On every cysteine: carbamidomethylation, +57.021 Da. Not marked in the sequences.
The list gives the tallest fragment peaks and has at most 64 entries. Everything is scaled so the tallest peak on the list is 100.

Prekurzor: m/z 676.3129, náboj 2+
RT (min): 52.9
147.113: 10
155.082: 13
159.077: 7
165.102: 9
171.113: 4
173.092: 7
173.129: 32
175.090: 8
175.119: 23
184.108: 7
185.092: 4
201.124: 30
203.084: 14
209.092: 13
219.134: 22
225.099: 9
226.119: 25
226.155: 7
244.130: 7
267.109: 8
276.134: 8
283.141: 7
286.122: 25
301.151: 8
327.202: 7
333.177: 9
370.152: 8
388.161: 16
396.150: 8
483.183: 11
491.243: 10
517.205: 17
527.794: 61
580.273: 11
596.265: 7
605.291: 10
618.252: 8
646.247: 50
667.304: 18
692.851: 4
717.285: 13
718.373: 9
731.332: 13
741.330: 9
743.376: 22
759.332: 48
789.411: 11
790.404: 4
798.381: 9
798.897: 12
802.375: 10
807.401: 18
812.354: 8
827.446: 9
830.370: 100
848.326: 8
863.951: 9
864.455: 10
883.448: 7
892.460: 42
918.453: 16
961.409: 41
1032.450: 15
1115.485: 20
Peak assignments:
219.134 y2
388.161 b3
517.205 b4
646.247 b5
759.332 b6
830.370 b7
961.409 b8
1032.450 b9
201.124 y2-H2O
370.152 b3-H2O
812.354 b7-H2O
1115.485 b10-H2O
618.252 a5
731.332 a6
802.375 a7
667.304 parent-H2O 2+
396.150 int HEE
483.183 int SHEE
Assignment: YSHEEIAMATVT
Probability: 99%
Not ruled out: -
Modified residues: none
Precursor error: -1.0 ppm
Intensity explained: 43%
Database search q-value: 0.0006
Protein match: Fructose-bisphosphate aldolase (ALDOA, A0A3Q2L254)
Position in protein: 288-299
Protein's organism: Equus caballus
Observed mass: 1350.611 Da
Termini: one end was not made by the enzyme
Residues the ladder does not order: Y1-H3, V11-T12

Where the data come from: The sample derives from Equus caballus. enzyme=trypsin. The spectra were recorded with HCD fragmentation.